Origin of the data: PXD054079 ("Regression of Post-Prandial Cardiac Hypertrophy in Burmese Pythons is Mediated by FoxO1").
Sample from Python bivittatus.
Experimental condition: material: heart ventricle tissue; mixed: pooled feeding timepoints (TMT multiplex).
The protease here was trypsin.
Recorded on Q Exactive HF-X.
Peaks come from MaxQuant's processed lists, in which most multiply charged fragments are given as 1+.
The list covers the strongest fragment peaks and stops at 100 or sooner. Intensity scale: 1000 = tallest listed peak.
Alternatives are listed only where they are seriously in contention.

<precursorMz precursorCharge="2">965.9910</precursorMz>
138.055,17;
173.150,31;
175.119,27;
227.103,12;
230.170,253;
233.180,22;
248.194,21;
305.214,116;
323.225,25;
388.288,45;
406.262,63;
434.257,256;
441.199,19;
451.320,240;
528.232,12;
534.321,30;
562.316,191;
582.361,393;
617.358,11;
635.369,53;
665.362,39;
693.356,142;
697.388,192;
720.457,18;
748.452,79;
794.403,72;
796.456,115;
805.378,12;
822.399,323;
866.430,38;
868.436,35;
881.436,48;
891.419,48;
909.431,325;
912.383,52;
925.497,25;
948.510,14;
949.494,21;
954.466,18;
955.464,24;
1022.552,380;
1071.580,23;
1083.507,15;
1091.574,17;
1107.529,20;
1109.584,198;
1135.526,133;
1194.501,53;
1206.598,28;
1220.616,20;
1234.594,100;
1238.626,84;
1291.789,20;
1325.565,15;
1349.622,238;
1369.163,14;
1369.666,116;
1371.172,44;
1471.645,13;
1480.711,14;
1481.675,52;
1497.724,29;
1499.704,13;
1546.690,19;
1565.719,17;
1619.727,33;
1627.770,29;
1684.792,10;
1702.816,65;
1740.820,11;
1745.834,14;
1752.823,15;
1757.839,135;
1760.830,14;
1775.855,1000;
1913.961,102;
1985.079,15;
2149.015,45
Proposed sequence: (tmtpro)-EQMESPEVDMK(tmtpro) (high, 99%)
PTMs: a TMTpro tag on the N-terminus and a TMTpro tag on K11
Theoretical neutral mass: 1929.9673 Da
Intensity explained: 61%
Backbone bonds with an ion: 10 of 10
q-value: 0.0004
Protein match: Titin (TTN, A0A9F5I8Y1)
Measured neutral mass: 1929.967 Da
Peaks accounted for:
y1 451.320
y2 582.361
y3 697.388
y4 796.456
y5 925.497
y6 1022.552
y7 1109.584
y8 1238.626
y9 1369.666
y10 1497.724
b1 434.257
b2 562.316
b3 693.356
b4 822.399
b5 909.431
b7 1135.526
b8 1234.594
b9 1349.622
y7-H2O 1091.574
y8-H2O 1220.616
y10-NH3 1480.711
b4-NH3 805.378
b5-H2O 891.419
a1 406.262
a2 534.321
a3 665.362
a4 794.403
a5 881.436
a7 1107.529
a8 1206.598
PE internal 227.103
PEVD internal 441.199
cleaved tag 305.214